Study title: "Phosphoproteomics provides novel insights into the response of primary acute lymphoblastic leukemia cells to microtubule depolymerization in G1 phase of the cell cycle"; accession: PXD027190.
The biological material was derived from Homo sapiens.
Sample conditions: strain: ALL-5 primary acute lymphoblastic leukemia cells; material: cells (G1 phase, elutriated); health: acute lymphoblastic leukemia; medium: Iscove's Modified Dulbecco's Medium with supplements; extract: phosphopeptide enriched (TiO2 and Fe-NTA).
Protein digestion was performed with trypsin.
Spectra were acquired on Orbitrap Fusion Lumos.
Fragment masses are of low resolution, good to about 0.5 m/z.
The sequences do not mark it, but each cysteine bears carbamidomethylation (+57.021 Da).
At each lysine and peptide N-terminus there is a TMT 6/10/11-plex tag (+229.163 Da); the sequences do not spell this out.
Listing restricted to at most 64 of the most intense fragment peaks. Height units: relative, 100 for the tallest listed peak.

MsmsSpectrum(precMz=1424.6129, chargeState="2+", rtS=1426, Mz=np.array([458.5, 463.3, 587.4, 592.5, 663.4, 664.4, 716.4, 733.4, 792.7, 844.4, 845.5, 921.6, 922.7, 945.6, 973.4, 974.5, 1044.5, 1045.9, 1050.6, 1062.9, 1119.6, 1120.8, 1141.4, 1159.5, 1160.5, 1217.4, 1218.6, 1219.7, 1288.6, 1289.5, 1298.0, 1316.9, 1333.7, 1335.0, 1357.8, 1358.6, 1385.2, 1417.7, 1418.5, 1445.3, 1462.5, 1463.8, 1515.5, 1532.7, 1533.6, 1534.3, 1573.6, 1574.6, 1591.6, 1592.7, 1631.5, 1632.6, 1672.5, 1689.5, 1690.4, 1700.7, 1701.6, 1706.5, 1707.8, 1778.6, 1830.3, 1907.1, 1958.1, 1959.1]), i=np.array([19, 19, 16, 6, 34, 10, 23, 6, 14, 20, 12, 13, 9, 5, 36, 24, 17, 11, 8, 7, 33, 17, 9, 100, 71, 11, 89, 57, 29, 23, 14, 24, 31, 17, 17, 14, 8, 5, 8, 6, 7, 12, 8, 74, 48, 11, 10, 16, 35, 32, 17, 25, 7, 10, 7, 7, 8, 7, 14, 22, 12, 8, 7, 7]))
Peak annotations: {"463.3": "y2 +SK", "592.5": "y3 +E", "663.4": "y4 +A", "921.6": "y6 +EE", "1050.6": "y7 +E", "1217.4": "y8 +S(ph)", "587.4": "b3 +VEE", "716.4": "b4 +E", "844.4": "b5 +Q", "973.4": "b6 +E", "1044.5": "b7 +A", "1159.5": "b8 +D", "1288.6": "b9 +E", "1417.7": "b10 +E", "1532.7": "b11 +D", "1119.6": "y8-H3PO4", "1218.6": "y9-H3PO4", "1333.7": "y10-H3PO4", "1591.6": "y12-H3PO4", "1141.4": "b8-H2O", "1515.5": "b11-NH3", "1700.7": "b13-H3PO4", "945.6": "a6", "664.4": "y4 M+1", "922.7": "y6 M+1", "974.5": "b6 M+1", "1120.8": "y8-H3PO4 M+1", "1160.5": "b8 M+1", "1219.7": "y9-H3PO4 M+1", "1289.5": "b9 M+1", "1533.6": "b11 M+1", "1592.7": "y12-H3PO4 M+1", "1701.6": "b13-H3PO4 M+1"}
Sequence: VEEEQEADEEDVS(ph)EEEAESK
Confidence: high, 99%
Molecular formula: C107[13C]8H181N24[15N]2O55P
Share of listed intensity explained: 71%
Backbone bonds with an ion: 15 of 19
Protein: Thioredoxin-related transmembrane protein 1 (TMX1, Q9H3N1)
Protein positions: 235-254
Protein's organism: Homo sapiens
Order not fixed by the main ion series: V1-E3, S19-K20